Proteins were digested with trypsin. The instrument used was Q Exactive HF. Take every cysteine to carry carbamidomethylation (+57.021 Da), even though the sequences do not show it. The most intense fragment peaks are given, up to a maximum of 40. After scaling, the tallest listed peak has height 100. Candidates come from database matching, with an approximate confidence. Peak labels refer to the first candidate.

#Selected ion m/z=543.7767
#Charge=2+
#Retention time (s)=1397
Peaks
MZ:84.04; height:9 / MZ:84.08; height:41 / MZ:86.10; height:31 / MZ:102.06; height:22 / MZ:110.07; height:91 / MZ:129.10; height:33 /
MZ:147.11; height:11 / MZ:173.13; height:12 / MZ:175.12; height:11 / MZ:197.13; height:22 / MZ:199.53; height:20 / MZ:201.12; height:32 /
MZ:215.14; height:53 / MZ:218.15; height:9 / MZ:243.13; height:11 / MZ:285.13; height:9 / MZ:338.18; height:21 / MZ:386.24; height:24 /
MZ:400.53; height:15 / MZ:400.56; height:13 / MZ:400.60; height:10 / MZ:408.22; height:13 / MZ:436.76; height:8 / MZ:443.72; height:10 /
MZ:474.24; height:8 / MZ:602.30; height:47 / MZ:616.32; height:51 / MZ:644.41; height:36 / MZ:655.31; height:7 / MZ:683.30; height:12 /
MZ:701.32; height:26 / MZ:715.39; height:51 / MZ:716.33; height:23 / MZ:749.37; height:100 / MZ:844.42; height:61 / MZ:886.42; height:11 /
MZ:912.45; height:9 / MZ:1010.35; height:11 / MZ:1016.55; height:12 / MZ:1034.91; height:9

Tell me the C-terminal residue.
Arginine, i.e. R.

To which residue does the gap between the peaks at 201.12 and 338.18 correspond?
gap=137.06; residue=histidine (H); residue mass=137.06

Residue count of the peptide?
Number of residues: 9.

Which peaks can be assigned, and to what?
175.12: y1
474.24: y4
602.30: y5
749.37: y6
886.42: y7
443.72: y7^2
201.12: b2
338.18: b3
173.13: a2
84.04: imm. Q-NH3
86.10: imm. L/I
110.07: imm. H

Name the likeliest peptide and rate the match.
SLHFQQGNR - secure